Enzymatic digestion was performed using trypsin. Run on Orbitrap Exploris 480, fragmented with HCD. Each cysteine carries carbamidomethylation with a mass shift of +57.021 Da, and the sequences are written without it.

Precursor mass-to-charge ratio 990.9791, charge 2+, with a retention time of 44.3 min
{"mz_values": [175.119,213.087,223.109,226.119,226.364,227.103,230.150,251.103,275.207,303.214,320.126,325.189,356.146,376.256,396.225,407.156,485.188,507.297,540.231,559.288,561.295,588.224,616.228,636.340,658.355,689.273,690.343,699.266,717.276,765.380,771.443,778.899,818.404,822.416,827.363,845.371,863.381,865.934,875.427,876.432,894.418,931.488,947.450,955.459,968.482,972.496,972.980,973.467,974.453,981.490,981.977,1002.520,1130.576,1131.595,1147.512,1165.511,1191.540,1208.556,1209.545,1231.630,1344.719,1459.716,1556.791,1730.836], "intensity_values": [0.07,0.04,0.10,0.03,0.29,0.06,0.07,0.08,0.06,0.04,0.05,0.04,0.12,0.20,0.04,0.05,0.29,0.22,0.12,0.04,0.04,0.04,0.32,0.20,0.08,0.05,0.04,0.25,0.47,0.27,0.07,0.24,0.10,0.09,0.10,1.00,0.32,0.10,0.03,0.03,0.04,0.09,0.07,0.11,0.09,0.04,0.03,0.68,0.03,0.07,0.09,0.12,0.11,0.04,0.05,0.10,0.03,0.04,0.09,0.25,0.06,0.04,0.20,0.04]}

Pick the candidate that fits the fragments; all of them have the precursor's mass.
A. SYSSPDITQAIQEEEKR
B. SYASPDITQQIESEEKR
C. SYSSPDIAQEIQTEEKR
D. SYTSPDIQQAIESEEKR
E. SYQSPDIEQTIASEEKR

Answer: A

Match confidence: secure, 99%
Assigned peaks: 175.119: y1 +R | 303.214: y2 +K | 561.295: y4 +EE | 690.343: y5 +E | 818.404: y6 +Q | 931.488: y7 +I | 1002.520: y8 +A | 1130.576: y9 +Q | 1231.630: y10 +T | 1344.719: y11 +I | 1556.791: y13 +PD | 778.899: y13^2 | 822.416: y14^2 +S | 1730.836: y15 +S | 865.934: y15^2 | 947.450: y16^2 +Y | 251.103: b2 +SY | 320.126: b3-18 | 407.156: b4-18 | 223.109: a2 | 981.977: prec-18^2